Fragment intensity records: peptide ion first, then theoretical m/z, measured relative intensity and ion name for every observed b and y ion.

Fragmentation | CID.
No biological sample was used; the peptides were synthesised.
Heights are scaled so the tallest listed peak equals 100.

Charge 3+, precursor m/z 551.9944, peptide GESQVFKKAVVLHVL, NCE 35
187.071(4.00%) = b2
231.170(9.33%) = y2
274.103(1.33%) = b3
368.229(5.33%) = y3
375.747(2.67%) = y7^2+
402.162(1.33%) = b4
439.795(5.33%) = y8^2+
452.748(8.00%) = b8^2+
481.313(10.67%) = y4
488.267(14.66%) = b9^2+
501.230(8.00%) = b5
503.842(10.67%) = y9^2+
537.801(13.33%) = b10^2+
577.376(14.66%) = y10^2+
580.382(18.67%) = y5
587.335(8.00%) = b11^2+
626.911(16.00%) = y11^2+
643.877(25.33%) = b12^2+
648.299(10.67%) = b6
679.450(16.00%) = y6
690.940(4.00%) = y12^2+
712.406(100.00%) = b13^2+
734.456(61.32%) = y13^2+
750.487(12.00%) = y7
761.941(21.33%) = b14^2+
776.394(5.33%) = b7
878.582(2.67%) = y8
904.489(5.33%) = b8

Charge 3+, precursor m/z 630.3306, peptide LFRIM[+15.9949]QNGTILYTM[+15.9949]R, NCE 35
212.105(1.00%) = y3^2+
261.160(2.00%) = b2
293.636(1.00%) = y4^2+
322.154(4.00%) = y2
339.194(1.00%) = b5^2+
350.178(7.00%) = y5^2+
403.223(4.00%) = b6^2+
406.720(7.00%) = y6^2+
417.261(5.00%) = b3
423.202(18.99%) = y3
457.244(4.00%) = y7^2+
460.245(6.00%) = b7^2+
485.755(3.00%) = y8^2+
488.755(6.00%) = b8^2+
530.345(27.00%) = b4
539.279(25.00%) = b9^2+
542.776(6.00%) = y9^2+
586.265(100.00%) = y4
595.821(46.00%) = b10^2+
606.806(7.00%) = y10^2+
652.363(26.00%) = b11^2+
677.380(8.00%) = b5
680.323(3.00%) = y11^2+
699.349(68.99%) = y5
733.895(8.00%) = b12^2+
736.865(7.00%) = y12^2+
784.419(4.00%) = b13^2+
805.439(4.00%) = b6
812.433(24.00%) = y6
814.916(8.00%) = y13^2+
857.936(4.00%) = b14^2+
888.450(3.00%) = y14^2+
913.481(4.00%) = y7
919.482(3.00%) = b7
970.503(3.00%) = y8
976.503(2.00%) = b8
1077.551(7.00%) = b9
1084.546(2.00%) = y9
1190.635(4.00%) = b10

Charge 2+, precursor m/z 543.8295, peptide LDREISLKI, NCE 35
229.118(4.00%) = b2
257.635(2.00%) = b4^2+
260.197(25.00%) = y2
373.281(6.00%) = y3
385.219(4.00%) = b3
414.235(2.00%) = b7^2+
429.774(24.00%) = y7^2+
460.313(6.00%) = y4
478.282(35.01%) = b8^2+
487.287(68.02%) = y8^2+
514.262(8.00%) = b4
573.397(3.00%) = y5
627.346(14.00%) = b5
714.378(11.00%) = b6
827.462(100.00%) = b7
955.557(8.00%) = b8

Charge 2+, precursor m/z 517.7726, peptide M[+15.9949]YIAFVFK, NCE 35
294.181(15.00%) = y2
311.106(37.99%) = b2
362.723(1.00%) = y6^2+
393.250(14.00%) = y3
424.190(48.00%) = b3
495.227(7.00%) = b4
540.318(18.01%) = y4
611.355(93.02%) = y5
642.296(5.00%) = b5
724.439(100.00%) = y6
741.364(8.00%) = b6
887.503(11.00%) = y7
888.432(10.00%) = b7

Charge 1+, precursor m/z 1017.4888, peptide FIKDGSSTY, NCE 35
370.161(8.00%) = y3
389.255(5.00%) = b3
457.193(7.00%) = y4
504.282(34.01%) = b4
514.214(2.00%) = y5
561.303(9.00%) = b5
629.241(6.00%) = y6
648.335(26.00%) = b6
735.367(23.00%) = b7
757.336(100.00%) = y7
836.415(52.98%) = b8
870.420(7.00%) = y8

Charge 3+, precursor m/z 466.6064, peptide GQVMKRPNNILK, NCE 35
147.113(4.00%) = y1
186.087(17.00%) = b2
187.144(1.00%) = y3^2+
260.197(2.00%) = y2
285.156(6.00%) = b3
350.700(2.00%) = b6^2+
416.196(2.00%) = b4
427.764(7.00%) = y7^2+
456.248(2.00%) = b8^2+
491.811(12.00%) = y8^2+
513.269(5.00%) = b9^2+
557.332(29.00%) = y9^2+
569.811(6.00%) = b10^2+
606.866(100.00%) = y10^2+
626.353(33.01%) = b11^2+
698.420(3.00%) = y6
854.521(2.00%) = y7

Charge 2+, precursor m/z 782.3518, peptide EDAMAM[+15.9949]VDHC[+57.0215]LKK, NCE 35
245.077(5.71%) = b2
275.208(8.57%) = y2
316.114(8.57%) = b3
388.292(45.70%) = y3
447.154(2.86%) = b4
508.694(8.57%) = b9^2+
518.192(8.57%) = b5
523.760(2.86%) = y8^2+
548.323(11.43%) = y4
559.278(11.43%) = y9^2+
624.799(17.14%) = y10^2+
660.317(68.55%) = y11^2+
665.227(8.57%) = b6
685.381(71.44%) = y5
709.299(17.14%) = b12^2+
717.831(5.71%) = y12^2+
764.295(100.00%) = b7
800.408(17.14%) = y6
879.322(22.85%) = b8
899.477(17.14%) = y7
1016.381(5.71%) = b9
1046.512(11.43%) = y8
1117.549(11.43%) = y9
1176.412(5.71%) = b10
1289.496(20.00%) = b11
1417.591(8.57%) = b12

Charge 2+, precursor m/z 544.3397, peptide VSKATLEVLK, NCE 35
187.108(3.00%) = b2
260.197(6.00%) = y2
315.203(9.00%) = b3
359.265(9.00%) = y3
386.240(15.00%) = b4
387.242(2.00%) = y7^2+
414.745(3.00%) = b8^2+
451.289(100.00%) = y8^2+
471.287(2.00%) = b9^2+
487.287(6.00%) = b5
488.308(8.00%) = y4
494.806(75.00%) = y9^2+
600.372(5.00%) = b6
601.392(11.00%) = y5
702.440(47.00%) = y6
729.414(7.00%) = b7
773.477(83.98%) = y7
828.483(9.00%) = b8
901.572(14.00%) = y8
941.567(14.00%) = b9
988.604(4.00%) = y9

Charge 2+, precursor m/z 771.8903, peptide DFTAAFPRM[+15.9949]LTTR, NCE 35
364.150(3.00%) = b3
435.187(1.00%) = b4
445.747(1.00%) = y7^2+
490.298(1.00%) = y4
506.225(3.00%) = b5
519.282(2.00%) = y8^2+
554.800(2.00%) = y9^2+
637.334(1.00%) = y5
640.843(2.00%) = y11^2+
653.293(2.00%) = b6
714.377(100.00%) = y12^2+
750.346(9.00%) = b7
890.488(1.00%) = y7
906.447(2.00%) = b8
1166.566(2.00%) = b10
1368.662(3.00%) = b12

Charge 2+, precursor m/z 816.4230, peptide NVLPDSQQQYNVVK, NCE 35
327.203(14.00%) = b3
459.293(3.00%) = y4
622.356(4.00%) = y5
653.325(100.00%) = y11^2+
709.867(85.01%) = y12^2+
750.414(3.00%) = y6
754.373(2.00%) = b7
878.473(4.00%) = y7
1006.532(2.00%) = y8
1010.490(2.00%) = b9
1093.564(5.00%) = y9
1173.553(3.00%) = b10
1208.591(2.00%) = y10
1287.596(3.00%) = b11
1305.643(77.98%) = y11
1386.665(3.00%) = b12
1418.727(5.00%) = y12
1485.733(3.00%) = b13

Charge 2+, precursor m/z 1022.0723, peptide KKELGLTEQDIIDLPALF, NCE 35
447.260(21.00%) = y4
499.324(1.00%) = b4
560.344(13.00%) = y5
628.348(1.00%) = b11^2+
669.429(4.00%) = b6
742.404(5.00%) = b13^2+
770.477(4.00%) = b7
788.455(2.00%) = y7
798.946(13.00%) = b14^2+
847.472(4.00%) = b15^2+
882.991(41.99%) = b16^2+
899.520(5.00%) = b8
901.539(2.00%) = y8
939.533(100.00%) = b17^2+
958.025(2.00%) = y17^2+
1142.605(10.00%) = b10
1144.625(1.00%) = y10
1255.689(11.00%) = b11
1368.773(18.99%) = b12
1483.800(30.00%) = b13
1596.884(58.01%) = b14

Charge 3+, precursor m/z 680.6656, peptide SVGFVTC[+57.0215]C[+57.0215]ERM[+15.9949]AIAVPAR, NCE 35
244.129(4.30%) = b3
313.703(1.07%) = y6^2+
343.209(9.68%) = y3
391.198(4.30%) = b4
422.739(2.15%) = y8^2+
442.277(19.36%) = y4
490.266(7.53%) = b5
500.790(9.68%) = y9^2+
513.314(63.43%) = y5
565.311(9.68%) = y10^2+
591.314(4.30%) = b6
598.763(8.60%) = b10^2+
626.398(26.88%) = y6
645.326(17.20%) = y11^2+
672.281(20.43%) = b11^2+
697.436(6.45%) = y7
707.799(20.43%) = b12^2+
725.342(9.68%) = y12^2+
751.344(6.45%) = b7
764.341(40.87%) = b13^2+
775.865(79.59%) = y13^2+
799.860(17.20%) = b14^2+
825.400(68.80%) = y14^2+
844.471(5.38%) = y8
849.394(13.98%) = b15^2+
897.920(5.38%) = b16^2+
911.375(6.45%) = b8
927.445(100.00%) = y16^2+
933.439(3.23%) = b17^2+
976.979(3.23%) = y17^2+
1000.572(2.15%) = y9
1040.418(2.15%) = b9
1414.591(1.07%) = b12

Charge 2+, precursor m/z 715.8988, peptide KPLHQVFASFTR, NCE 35
226.155(5.00%) = b2
276.167(5.00%) = y2
339.239(8.00%) = b3
423.235(3.00%) = y3
425.750(1.00%) = b7^2+
461.269(2.00%) = b8^2+
476.298(17.00%) = b4
478.253(3.00%) = y8^2+
510.267(9.00%) = y4
546.783(73.00%) = y9^2+
578.319(2.00%) = b10^2+
581.304(15.00%) = y5
603.325(18.01%) = y10^2+
604.357(9.00%) = b5
628.843(4.00%) = b11^2+
651.851(100.00%) = y11^2+
703.425(10.00%) = b6
728.373(37.01%) = y6
827.441(47.00%) = y7
850.493(6.00%) = b7
921.531(6.00%) = b8
955.500(68.02%) = y8
1008.562(4.00%) = b9
1092.558(87.99%) = y9
1155.631(3.00%) = b10
1205.643(20.00%) = y10
1256.679(5.00%) = b11
1302.695(9.00%) = y11